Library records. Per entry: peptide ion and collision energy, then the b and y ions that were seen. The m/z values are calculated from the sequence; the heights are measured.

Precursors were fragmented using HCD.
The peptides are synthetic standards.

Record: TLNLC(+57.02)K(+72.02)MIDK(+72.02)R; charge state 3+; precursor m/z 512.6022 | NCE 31
```
175.12: 452 y1
215.14: 301 b2
302.18: 199 y4++
329.18: 294 b3
375.24: 964 y2
442.27: 295 b4
467.75: 13 y6++
490.26: 844 y3
603.35: 999 y4
661.33: 13 y9++
734.39: 629 y5
934.50: 85 y6
```

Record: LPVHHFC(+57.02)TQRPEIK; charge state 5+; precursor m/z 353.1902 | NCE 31
```
147.11: 999 y1
211.14: 21 b2
260.20: 327 y2
291.17: 57 y7+++
292.67: 36 b5++
321.70: 98 y5++
366.20: 24 b6++
385.73: 187 y6++
393.54: 59 y9+++
436.25: 37 y7++
439.22: 39 y10+++
484.91: 264 y11+++
486.29: 42 y4
501.58: 17 b12+++
516.27: 58 y8++
589.80: 126 y9++
658.33: 171 y10++
770.45: 13 y6
871.50: 29 y7
1031.53: 8 y8
```

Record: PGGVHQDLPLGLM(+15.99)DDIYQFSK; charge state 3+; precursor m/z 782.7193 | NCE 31
```
147.11: 999 y1
212.10: 34 b3
234.14: 380 y2
311.17: 179 b4
346.16: 276 b7++
381.21: 390 y3
402.70: 42 b8++
448.23: 134 b5
451.23: 564 b9++
508.24: 64 y8++
509.27: 99 y4
536.28: 480 b11++
576.29: 213 b6
592.82: 164 b12++
672.34: 361 y5
691.32: 191 b7
771.88: 382 y13++
785.42: 76 y6
804.40: 698 b8
900.45: 14 y7
901.45: 226 b9
983.47: 366 b18++
1014.54: 407 b10
1015.47: 230 y8
1018.49: 79 y17++
1068.03: 317 y18++
1096.54: 118 y19++
1100.52: 60 b20++
1162.51: 297 y9
1184.64: 50 b12
1275.59: 45 y10
1446.70: 51 b14
```

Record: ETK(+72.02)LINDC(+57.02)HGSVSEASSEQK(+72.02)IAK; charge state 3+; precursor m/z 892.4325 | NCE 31
```
147.11: 670 y1
218.15: 625 y2
231.10: 161 b2
330.21: 8 y5++
331.23: 307 y3
394.73: 51 y6++
431.21: 999 b3
517.28: 195 y9++
531.35: 303 y4
544.30: 199 b4
620.78: 11 b10++
657.38: 16 b5
659.41: 297 y5
788.45: 114 y6
815.41: 394 y15++
821.87: 55 b14++
875.48: 591 y7
962.52: 646 y8
1008.94: 39 b18++
1033.55: 323 y9
1066.50: 89 y19++
1072.97: 562 b19++
1162.59: 140 y10
1173.03: 13 b20++
1240.56: 17 b10
1249.63: 586 y11
1348.70: 44 y12
1435.73: 62 y13
1492.75: 214 y14
1629.81: 22 y15
```

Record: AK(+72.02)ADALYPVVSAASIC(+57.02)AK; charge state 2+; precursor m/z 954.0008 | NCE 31
```
147.11: 425 y1
218.15: 98 y2
272.16: 999 b2
343.20: 734 b3
453.74: 78 y9++
458.22: 610 b4
491.26: 73 y4
501.27: 71 b9++
529.26: 339 b5
594.32: 244 b11++
642.35: 282 b6
689.87: 70 y13++
720.37: 37 y7
805.41: 226 b7
807.40: 30 y8
902.46: 94 b8
918.48: 81 y17++
1001.53: 27 b9
1005.54: 57 y10
1102.59: 20 y11
1187.63: 13 b11
1329.70: 7 b13
1378.74: 8 y13
```

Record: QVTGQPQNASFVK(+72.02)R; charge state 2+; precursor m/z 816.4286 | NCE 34
```
175.12: 661 y1
228.13: 128 b2
329.18: 71 b3
375.24: 47 y2
386.20: 86 b4
559.80: 97 y9++
621.37: 42 y4
708.40: 71 y5
779.44: 71 y6
893.48: 116 y7
1118.60: 999 y9
1303.68: 103 y11
1404.72: 184 y12
```

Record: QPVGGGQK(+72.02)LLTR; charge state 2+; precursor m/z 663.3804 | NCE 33
```
175.12: 255 y1
226.12: 25 b2
276.17: 327 y2
325.19: 68 b3
389.25: 396 y3
415.76: 21 y6++
444.27: 18 y7++
472.78: 10 y8++
496.25: 48 b6
501.29: 35 y9++
502.33: 329 y4
550.82: 23 y10++
599.35: 65 y11++
624.31: 13 b7
702.45: 366 y5
830.51: 140 y6
887.53: 335 y7
944.55: 368 y8
1001.57: 999 y9
1100.64: 816 y10
1151.64: 14 b11
1197.69: 30 y11
```

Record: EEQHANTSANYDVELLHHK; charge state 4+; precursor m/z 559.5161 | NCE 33
```
147.11: 571 y1
259.09: 50 b2
284.17: 803 y2
324.20: 56 y5++
388.72: 87 y6++
421.23: 918 y3
438.26: 367 y7++
449.19: 54 b8++
495.77: 388 y8++
524.21: 58 b4
534.31: 512 y4
577.30: 530 y9++
634.33: 424 y10++
647.40: 796 y5
669.84: 424 y11++
709.29: 147 b6
713.36: 206 y12++
776.44: 999 y6
875.51: 659 y7
968.41: 67 b9
990.54: 872 y8
1082.45: 99 b10
1153.60: 304 y9
1267.64: 69 y10
```

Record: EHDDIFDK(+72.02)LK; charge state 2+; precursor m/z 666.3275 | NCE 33
```
147.11: 349 y1
260.20: 247 y2
267.11: 705 b2
382.14: 148 b3
460.31: 382 y3
497.16: 168 b4
575.34: 274 y4
601.81: 417 y9++
610.25: 118 b5
722.41: 589 y5
757.32: 54 b6
835.49: 286 y6
872.34: 120 b7
950.52: 345 y7
1065.55: 999 y8
1072.46: 102 b8
1185.54: 33 b9
```

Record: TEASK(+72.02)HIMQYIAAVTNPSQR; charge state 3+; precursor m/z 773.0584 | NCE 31
```
175.12: 514 y1
231.10: 138 b2
295.15: 108 b5++
303.18: 41 y2
351.68: 43 y6++
390.21: 51 y3
472.25: 255 y9++
485.74: 24 b8++
487.26: 324 y4
549.77: 198 b9++
601.31: 656 y5
610.33: 25 y11++
631.30: 185 b10++
687.84: 151 b11++
702.35: 999 y6
723.36: 80 b12++
726.34: 29 b6
758.88: 29 b13++
801.42: 427 y7
808.41: 41 b14++
839.43: 49 b7
858.93: 30 b15++
872.46: 403 y8
943.50: 873 y9
970.47: 127 b8
1008.00: 19 b18++
1044.04: 12 y18++
1056.58: 46 y10
1098.52: 283 b9
1219.64: 10 y11
1261.59: 174 b10
1347.70: 12 y12
1445.71: 8 b12
```

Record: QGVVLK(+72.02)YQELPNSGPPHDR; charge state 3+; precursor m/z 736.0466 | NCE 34
```
175.12: 146 y1
186.09: 56 b2
262.63: 8 y4++
285.16: 153 b3
290.15: 21 y2
311.16: 47 y5++
349.22: 15 b6++
384.22: 42 b4
427.20: 18 y3
440.21: 18 y8++
488.73: 172 y9++
497.31: 40 b5
524.26: 63 y4
545.28: 28 y10++
621.31: 151 y5
678.33: 127 y6
697.42: 81 b6
755.36: 22 y13++
765.36: 167 y7
855.42: 13 y14++
860.49: 22 b7
879.41: 150 y8
976.46: 999 y9
988.55: 18 b8
1089.54: 98 y10
1117.59: 31 b9
1218.59: 104 y11
1230.67: 13 b10
1346.64: 39 y12
1509.71: 48 y13
```

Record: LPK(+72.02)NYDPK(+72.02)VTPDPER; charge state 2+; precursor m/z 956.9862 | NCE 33
```
175.12: 172 y1
211.14: 54 b2
401.21: 697 y3
411.26: 246 b3
525.30: 90 b4
613.29: 133 y5
613.31: 133 y10++
688.37: 36 b5
714.34: 193 y6
803.39: 135 b6
813.41: 75 y7
900.44: 107 y14++
900.45: 107 b7
1013.53: 39 y8
1110.58: 999 y9
1225.61: 152 y10
1388.67: 131 y11
1502.71: 209 y12
1702.83: 61 y13
```

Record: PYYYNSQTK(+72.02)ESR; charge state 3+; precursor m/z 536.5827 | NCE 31
```
175.12: 999 y1
261.12: 243 b2
262.15: 235 y2
296.16: 44 y4++
346.68: 60 y5++
391.19: 290 y3
424.19: 213 b3
587.25: 98 b4
591.31: 249 y4
692.36: 482 y5
701.29: 70 b5
788.33: 34 b6
820.42: 75 y6
907.45: 9 y7
1017.43: 12 b8
1021.49: 2 y8
1184.55: 9 y9
```